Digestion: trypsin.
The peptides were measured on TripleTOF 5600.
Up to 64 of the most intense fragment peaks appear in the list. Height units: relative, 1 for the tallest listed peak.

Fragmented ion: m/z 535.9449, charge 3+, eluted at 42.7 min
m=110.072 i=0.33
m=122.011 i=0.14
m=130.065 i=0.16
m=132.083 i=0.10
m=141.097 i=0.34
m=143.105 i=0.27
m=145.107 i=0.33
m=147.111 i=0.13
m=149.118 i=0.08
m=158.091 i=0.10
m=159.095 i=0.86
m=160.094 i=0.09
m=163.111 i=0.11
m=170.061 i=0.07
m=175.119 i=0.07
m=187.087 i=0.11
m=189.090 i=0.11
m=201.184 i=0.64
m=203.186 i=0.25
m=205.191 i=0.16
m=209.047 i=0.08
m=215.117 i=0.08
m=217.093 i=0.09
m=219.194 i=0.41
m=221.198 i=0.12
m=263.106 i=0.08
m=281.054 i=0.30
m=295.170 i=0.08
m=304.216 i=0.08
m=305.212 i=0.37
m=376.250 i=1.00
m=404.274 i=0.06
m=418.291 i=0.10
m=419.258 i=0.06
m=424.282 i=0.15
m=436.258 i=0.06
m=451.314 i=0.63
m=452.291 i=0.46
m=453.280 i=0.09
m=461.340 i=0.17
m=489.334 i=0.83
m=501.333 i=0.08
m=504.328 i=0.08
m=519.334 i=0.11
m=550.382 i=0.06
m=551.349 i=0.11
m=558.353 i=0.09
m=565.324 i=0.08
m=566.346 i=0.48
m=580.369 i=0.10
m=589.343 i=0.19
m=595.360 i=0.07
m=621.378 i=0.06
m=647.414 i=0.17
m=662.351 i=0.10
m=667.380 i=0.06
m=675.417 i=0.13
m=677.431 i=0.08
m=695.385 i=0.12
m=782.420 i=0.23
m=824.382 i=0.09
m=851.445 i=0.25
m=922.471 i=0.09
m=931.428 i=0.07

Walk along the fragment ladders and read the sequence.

The precursor appears at m/z 535.9449 with charge 3+; its neutral mass is 1604.813 Da.

y series read C-terminus first; origin at water plus a proton (19.018):
y1 451.314: +432.296 = K(+304.21)
y2 566.346: +115.032 = D
y3 695.385: +129.039 = E
y4 782.420: +87.035 = S
y5 931.428: +149.008 = C(+45.99)
Gap from the last y ion to MH+: 674.39 = an unresolved gap

Starting from a proton (1.007), the b series reads from the N-terminus:
b1 376.250: +375.243 = A with the terminal +304.21
b2 489.334: +113.084 = L/I
b3 675.417: +186.083 = W

It matches [iTRAQ8plex]-ALWC[Methylthio]SEDK[iTRAQ8plex], which is 1604.815 Da by calculation. The mass differences alone cannot distinguish L from I.

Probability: 0.99
What each peak is: 451.314 y1; 566.346 y2; 695.385 y3; 782.420 y4; 931.428 y5; 376.250 b1; 489.334 b2; 675.417 b3; 461.340 a2; 647.414 a3; 305.212 cleaved tag